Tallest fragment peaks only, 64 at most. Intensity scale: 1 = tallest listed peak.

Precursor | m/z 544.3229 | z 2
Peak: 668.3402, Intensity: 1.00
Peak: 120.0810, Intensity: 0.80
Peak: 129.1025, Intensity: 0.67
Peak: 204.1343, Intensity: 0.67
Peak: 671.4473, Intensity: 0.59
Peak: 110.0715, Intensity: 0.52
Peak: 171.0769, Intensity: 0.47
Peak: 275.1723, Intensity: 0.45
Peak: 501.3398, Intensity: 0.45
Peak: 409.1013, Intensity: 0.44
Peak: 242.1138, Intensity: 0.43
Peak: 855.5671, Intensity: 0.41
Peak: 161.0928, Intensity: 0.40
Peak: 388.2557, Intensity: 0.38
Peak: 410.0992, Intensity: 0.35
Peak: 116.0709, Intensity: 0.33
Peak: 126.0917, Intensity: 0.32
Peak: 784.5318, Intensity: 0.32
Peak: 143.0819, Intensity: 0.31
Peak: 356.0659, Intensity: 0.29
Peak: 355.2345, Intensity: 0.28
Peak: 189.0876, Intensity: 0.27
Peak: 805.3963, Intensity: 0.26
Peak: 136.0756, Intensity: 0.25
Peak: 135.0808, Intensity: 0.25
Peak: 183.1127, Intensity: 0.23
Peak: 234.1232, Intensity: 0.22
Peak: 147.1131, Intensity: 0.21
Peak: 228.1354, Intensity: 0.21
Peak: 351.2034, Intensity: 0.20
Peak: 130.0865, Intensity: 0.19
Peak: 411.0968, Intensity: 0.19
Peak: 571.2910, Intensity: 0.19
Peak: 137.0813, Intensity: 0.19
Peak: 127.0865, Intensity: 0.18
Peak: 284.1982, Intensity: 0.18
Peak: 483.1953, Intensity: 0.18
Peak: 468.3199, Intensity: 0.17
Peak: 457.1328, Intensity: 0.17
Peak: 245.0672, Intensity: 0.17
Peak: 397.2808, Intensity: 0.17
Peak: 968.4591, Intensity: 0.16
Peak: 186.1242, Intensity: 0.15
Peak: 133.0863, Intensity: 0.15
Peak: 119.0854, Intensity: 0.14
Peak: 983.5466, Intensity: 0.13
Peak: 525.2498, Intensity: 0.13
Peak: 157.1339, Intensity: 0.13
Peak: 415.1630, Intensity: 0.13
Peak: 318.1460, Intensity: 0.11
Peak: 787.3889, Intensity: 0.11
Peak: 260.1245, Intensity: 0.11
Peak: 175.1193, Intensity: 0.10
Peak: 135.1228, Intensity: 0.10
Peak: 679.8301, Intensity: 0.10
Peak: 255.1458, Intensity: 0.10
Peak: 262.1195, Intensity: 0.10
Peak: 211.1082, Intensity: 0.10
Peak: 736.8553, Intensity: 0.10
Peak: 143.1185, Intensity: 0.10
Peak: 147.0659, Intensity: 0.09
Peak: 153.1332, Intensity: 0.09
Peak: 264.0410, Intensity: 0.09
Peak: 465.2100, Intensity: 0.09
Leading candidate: STALK[+86.0004]ILAGK
Conf.: very high, 99%
Could also be: none close
Modified residues: malonylation on K5 | Calculated mass: 1086.6285 Da | Precursor error: +2.5 ppm | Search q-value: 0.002 | Organism: Mus musculus | Order taken from the database: S1-T2, L4-K5
Peaks accounted for:
Peak: 668.3402, Intensity: 1.00 <?>
Peak: 120.0810, Intensity: 0.80 <?>
Peak: 129.1025, Intensity: 0.67 <y1-H2O>
Peak: 204.1343, Intensity: 0.67 <y2>
Peak: 671.4473, Intensity: 0.59 <?>
Peak: 110.0715, Intensity: 0.52 <?>
Peak: 171.0769, Intensity: 0.47 <b2-H2O>
Peak: 275.1723, Intensity: 0.45 <y3>
Peak: 501.3398, Intensity: 0.45 <y5>
Peak: 409.1013, Intensity: 0.44 <?>
Peak: 242.1138, Intensity: 0.43 <b3-H2O>
Peak: 855.5671, Intensity: 0.41 <?>
Peak: 161.0928, Intensity: 0.40 <a2>
Peak: 388.2557, Intensity: 0.38 <y4>
Peak: 410.0992, Intensity: 0.35 <?>
Peak: 116.0709, Intensity: 0.33 <?>
Peak: 126.0917, Intensity: 0.32 <?>
Peak: 784.5318, Intensity: 0.32 <?>
Peak: 143.0819, Intensity: 0.31 <?>
Peak: 356.0659, Intensity: 0.29 <?>
Peak: 355.2345, Intensity: 0.28 <int ILAG>
Peak: 189.0876, Intensity: 0.27 <b2>
Peak: 805.3963, Intensity: 0.26 <?>
Peak: 136.0756, Intensity: 0.25 <?>
Peak: 135.0808, Intensity: 0.25 <?>
Peak: 183.1127, Intensity: 0.23 <?>
Peak: 234.1232, Intensity: 0.22 <?>
Peak: 147.1131, Intensity: 0.21 <y1>
Peak: 228.1354, Intensity: 0.21 <?>
Peak: 351.2034, Intensity: 0.20 <?>
Peak: 130.0865, Intensity: 0.19 <y1-NH3>
Peak: 411.0968, Intensity: 0.19 <?>
Peak: 571.2910, Intensity: 0.19 <?>
Peak: 137.0813, Intensity: 0.19 <?>
Peak: 127.0865, Intensity: 0.18 <?>
Peak: 284.1982, Intensity: 0.18 <?>
Peak: 483.1953, Intensity: 0.18 <?>
Peak: 468.3199, Intensity: 0.17 <?>
Peak: 457.1328, Intensity: 0.17 <?>
Peak: 245.0672, Intensity: 0.17 <?>
Peak: 397.2808, Intensity: 0.17 <?>
Peak: 968.4591, Intensity: 0.16 <?>
Peak: 186.1242, Intensity: 0.15 <y2-H2O>
Peak: 133.0863, Intensity: 0.15 <?>
Peak: 119.0854, Intensity: 0.14 <?>
Peak: 983.5466, Intensity: 0.13 <?>
Peak: 525.2498, Intensity: 0.13 <?>
Peak: 157.1339, Intensity: 0.13 <?>
Peak: 415.1630, Intensity: 0.13 <?>
Peak: 318.1460, Intensity: 0.11 <?>
Peak: 787.3889, Intensity: 0.11 <?>
Peak: 260.1245, Intensity: 0.11 <b3>
Peak: 175.1193, Intensity: 0.10 <?>
Peak: 135.1228, Intensity: 0.10 <?>
Peak: 679.8301, Intensity: 0.10 <?>
Peak: 255.1458, Intensity: 0.10 <?>
Peak: 262.1195, Intensity: 0.10 <?>
Peak: 211.1082, Intensity: 0.10 <?>
Peak: 736.8553, Intensity: 0.10 <?>
Peak: 143.1185, Intensity: 0.10 <?>
Peak: 147.0659, Intensity: 0.09 <?>
Peak: 153.1332, Intensity: 0.09 <?>
Peak: 264.0410, Intensity: 0.09 <?>
Peak: 465.2100, Intensity: 0.09 <?>

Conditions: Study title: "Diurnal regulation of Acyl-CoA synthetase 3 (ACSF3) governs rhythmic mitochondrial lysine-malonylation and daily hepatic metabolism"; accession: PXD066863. Sample source (organism): Mus musculus. The study asks how the mitochondrial enzyme ACSF3 drives daily rhythms of protein lysine malonylation and hepatic metabolism. Livers from control shRNA and Acsf3 knockdown mice were collected around the clock, spiked with a common heavy SILAC liver reference, and malonylated peptides were enriched and quantified. Sample conditions: material: liver; genotype: Acsf3 knockdown (sh-Acsf3); time: 21 hour; extract: anti-malonyl-lysine antibody enrichment; spike-in: heavy SILAC liver reference mix. The proteins underwent trypsin digestion. Tandem mass spectra were obtained on Orbitrap Exploris 480 by means of HCD fragmentation.